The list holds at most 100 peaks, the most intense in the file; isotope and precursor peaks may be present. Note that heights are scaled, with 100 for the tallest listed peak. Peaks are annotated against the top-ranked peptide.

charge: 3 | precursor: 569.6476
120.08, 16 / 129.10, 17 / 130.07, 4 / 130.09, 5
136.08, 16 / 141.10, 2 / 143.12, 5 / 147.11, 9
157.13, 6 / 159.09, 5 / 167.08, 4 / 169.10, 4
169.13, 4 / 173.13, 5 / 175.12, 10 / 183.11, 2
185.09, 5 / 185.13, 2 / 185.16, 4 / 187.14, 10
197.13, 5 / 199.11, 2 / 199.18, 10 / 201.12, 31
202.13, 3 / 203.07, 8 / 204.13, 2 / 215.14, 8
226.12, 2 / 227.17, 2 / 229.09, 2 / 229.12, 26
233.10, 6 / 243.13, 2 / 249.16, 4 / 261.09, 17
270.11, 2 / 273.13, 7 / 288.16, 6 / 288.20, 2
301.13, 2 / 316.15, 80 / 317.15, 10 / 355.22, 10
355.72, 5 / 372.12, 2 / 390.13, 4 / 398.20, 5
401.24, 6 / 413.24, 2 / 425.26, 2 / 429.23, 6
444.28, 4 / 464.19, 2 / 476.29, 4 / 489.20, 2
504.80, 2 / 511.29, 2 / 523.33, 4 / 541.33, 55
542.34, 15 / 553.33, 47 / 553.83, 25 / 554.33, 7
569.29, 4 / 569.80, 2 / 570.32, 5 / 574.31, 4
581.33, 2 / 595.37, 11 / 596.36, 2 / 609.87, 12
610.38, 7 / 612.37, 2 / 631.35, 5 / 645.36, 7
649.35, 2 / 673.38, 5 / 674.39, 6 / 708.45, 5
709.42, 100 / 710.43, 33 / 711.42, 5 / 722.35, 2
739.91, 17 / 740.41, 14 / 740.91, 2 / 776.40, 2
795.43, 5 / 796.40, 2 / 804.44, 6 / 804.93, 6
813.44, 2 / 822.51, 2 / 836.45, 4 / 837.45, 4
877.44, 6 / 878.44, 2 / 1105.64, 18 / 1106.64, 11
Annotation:
- y1, 175.12
- y2, 288.20
- y3, 425.26
- y5, 595.37
- y6, 708.45
- y8²⁺, 476.29
- y9²⁺, 504.80
- y10, 1105.64
- y10²⁺, 553.33
- y11²⁺, 609.87
- y12²⁺, 674.39
- y13²⁺, 739.91
- y14²⁺, 804.44
- b2, 229.12
- b4, 489.20
- y14-H2O²⁺, 795.43
- a2, 201.12
- internal-PGD, 270.11
- internal-EME-H2O, 372.12
- internal-EME, 390.13
- internal-PGDK, 398.20
- internal-PGDKI, 511.29
- a2 M+1, 202.13
- y10²⁺ M+1, 553.83
- y10²⁺ M+2, 554.33
- y13²⁺ M+1, 740.41
- y13²⁺ M+2, 740.91
- y10 M+1, 1106.64
Match: VEMELPGDKIGLHLR
Est. probability: 0.99
PTMs: none
Molecular formula: C75H127N21O22S
Calculated monoisotopic mass: 1705.9185 Da
Bonds covered: 12 of 14
Source protein: Maltase-glucoamylase (MGAM, O43451)
Location: 802-816
Order not shown by the fragments: D8-K9, G11-L12

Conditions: The proteins underwent trypsin digestion.